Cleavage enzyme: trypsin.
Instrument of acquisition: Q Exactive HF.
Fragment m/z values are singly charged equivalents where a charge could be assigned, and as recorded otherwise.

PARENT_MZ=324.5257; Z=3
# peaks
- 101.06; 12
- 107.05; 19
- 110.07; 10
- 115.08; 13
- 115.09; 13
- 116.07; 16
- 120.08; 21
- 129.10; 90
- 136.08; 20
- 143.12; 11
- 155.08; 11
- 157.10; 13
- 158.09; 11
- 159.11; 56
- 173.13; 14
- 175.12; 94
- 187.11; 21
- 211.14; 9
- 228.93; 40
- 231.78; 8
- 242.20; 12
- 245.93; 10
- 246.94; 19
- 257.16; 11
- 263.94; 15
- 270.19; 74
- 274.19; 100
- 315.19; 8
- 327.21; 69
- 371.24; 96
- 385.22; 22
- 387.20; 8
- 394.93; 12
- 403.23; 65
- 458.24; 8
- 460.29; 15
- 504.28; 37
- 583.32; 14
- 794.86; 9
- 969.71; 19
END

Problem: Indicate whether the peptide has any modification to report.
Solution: No, there is none to report.

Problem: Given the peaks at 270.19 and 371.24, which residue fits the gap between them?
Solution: gap=101.05; residue=threonine (T); residue mass=101.05

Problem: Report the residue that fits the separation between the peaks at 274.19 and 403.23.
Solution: The spacing of 129.04 matches glutamate (E), whose residue mass is 129.04.

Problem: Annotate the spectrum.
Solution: 175.12 (y1) | 274.19 (y2) | 403.23 (y3) | 504.28 (y4) | 270.19 (b2) | 371.24 (b3) | 158.09 (y1-NH3) | 257.16 (y2-NH3) | 385.22 (y3-H2O) | 583.32 (y5-H2O) | 242.20 (a2)

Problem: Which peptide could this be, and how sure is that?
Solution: RLTPTEVR, almost certain

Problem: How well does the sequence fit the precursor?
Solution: m/z (calc) = 324.5259; error = -0.7 ppm.

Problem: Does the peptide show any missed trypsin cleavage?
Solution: The chain stayed uncut after R1, which makes 1.

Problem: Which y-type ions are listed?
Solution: y1, y2, y3 and y4.

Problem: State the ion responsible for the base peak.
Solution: For m/z 274.19, the assignment is y2: the last 2 residues (VR), charge 1+.